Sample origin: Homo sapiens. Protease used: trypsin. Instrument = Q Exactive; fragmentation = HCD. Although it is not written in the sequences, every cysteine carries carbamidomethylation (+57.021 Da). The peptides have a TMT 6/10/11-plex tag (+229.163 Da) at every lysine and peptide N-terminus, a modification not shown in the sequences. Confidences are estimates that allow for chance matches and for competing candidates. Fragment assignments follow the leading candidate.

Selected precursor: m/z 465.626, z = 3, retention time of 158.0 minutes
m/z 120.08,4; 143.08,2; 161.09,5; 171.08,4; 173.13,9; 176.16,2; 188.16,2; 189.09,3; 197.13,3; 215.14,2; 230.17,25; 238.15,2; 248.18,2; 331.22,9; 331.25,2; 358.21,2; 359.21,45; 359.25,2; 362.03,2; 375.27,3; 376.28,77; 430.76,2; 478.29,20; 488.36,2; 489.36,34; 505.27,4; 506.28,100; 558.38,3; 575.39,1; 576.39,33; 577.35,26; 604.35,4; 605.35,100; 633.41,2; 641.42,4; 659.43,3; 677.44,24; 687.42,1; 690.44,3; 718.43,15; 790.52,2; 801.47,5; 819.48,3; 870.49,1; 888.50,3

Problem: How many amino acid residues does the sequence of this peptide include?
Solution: It has 8 residues.

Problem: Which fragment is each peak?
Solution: 120.08 -> imm. F, 161.09 -> internal TS-CO, 171.08 -> internal TS-H2O, 189.09 -> internal TS, 197.13 -> internal IT-H2O, 215.14 -> internal IT, 230.17 -> cleaved tag, 331.22 -> a1, 359.21 -> b1, 359.25 -> y1-NH3, 376.28 -> y1, 478.29 -> a2, 489.36 -> y2, 506.28 -> b2, 558.38 -> y3-H2O, 576.39 -> y3, 577.35 -> a3, 605.35 -> b3, 659.43 -> y4-H2O, 677.44 -> y4, 690.44 -> a4, 718.43 -> b4, 790.52 -> y5, 801.47 -> b5-H2O, 819.48 -> b5, 888.50 -> b6-H2O

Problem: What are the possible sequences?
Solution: EFVITSLK (very strong, 99%)

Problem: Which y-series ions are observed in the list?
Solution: y1, y2, y3, y4 and y5.

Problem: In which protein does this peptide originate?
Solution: Endoplasmic reticulum transmembrane helix translocase (ATP13A1, Q9HD20), residues 846 to 853.